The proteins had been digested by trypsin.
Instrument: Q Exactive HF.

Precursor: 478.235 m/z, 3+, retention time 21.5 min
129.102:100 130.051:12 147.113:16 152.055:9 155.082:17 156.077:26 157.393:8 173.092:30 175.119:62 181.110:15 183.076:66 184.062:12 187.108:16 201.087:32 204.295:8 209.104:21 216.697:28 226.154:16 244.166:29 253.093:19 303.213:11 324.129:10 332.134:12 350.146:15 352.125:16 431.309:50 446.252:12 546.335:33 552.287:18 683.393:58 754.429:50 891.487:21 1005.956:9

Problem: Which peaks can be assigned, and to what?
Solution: 175.119 is y1 +R | 303.213 is y2 +K | 431.309 is y3 +K | 546.335 is y4 +D | 683.393 is y5 +H | 754.429 is y6 +A | 891.487 is y7 +H | 446.252 is y7++ | 552.287 is y9++ +PD | 130.051 is b1 +[+42.0106]-S | 201.087 is b2 +A | 183.076 is b2-H2O | 173.092 is a2 | 181.110 is int. HA-CO | 209.104 is int. HA | 253.093 is int. DH | 324.129 is int. DHA | 350.146 is int. PDH

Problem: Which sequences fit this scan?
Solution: [+42.0106]-SAEPDHAHDKKR
Confidence: 99%

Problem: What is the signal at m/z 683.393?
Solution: Peak at m/z 683.393, assigned y5: the last 5 residues (HDKKR), charge 1+.

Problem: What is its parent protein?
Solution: Cell division control protein 48 (ALT_3391, A0AAN4PKG6, Aspergillus lentulus), residues 2 to 13 (not unique: other genes encoding it, 2).